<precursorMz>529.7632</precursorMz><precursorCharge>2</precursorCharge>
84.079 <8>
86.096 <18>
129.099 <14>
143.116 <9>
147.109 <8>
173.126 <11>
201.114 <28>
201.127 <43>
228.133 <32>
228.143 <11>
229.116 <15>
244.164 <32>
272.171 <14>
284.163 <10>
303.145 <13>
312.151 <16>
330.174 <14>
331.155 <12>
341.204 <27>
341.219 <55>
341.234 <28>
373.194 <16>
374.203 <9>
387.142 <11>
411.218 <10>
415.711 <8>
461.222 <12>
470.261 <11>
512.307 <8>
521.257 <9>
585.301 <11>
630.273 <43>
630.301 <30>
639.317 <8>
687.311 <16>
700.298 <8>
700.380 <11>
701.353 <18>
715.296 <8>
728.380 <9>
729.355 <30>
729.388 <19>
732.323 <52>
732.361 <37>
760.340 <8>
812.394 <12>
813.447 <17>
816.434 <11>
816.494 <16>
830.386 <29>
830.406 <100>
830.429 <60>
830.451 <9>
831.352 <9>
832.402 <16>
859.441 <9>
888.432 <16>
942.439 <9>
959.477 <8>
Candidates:
* DITVC[+57.0215]EPPK (about even)
* DLTVC[+57.0215]EPPK (about even)
Assignments (first sequence): 86.096 (immonium L/I) | 229.116 (b2) | 244.164 (y2) | 312.151 (b3-H2O) | 341.219 (y3) | 411.218 (b4-H2O) | 415.711 (y7 2+) | 470.261 (y4) | 521.257 (precursor-NH3 2+) | 630.301 (y5) | 700.298 (b6-H2O) | 729.355 (y6) | 812.394 (y7-H2O) | 830.406 (y7)

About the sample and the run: The sample comes from Homo sapiens. Proteins were subjected to digestion with trypsin. MS used: TripleTOF 5600.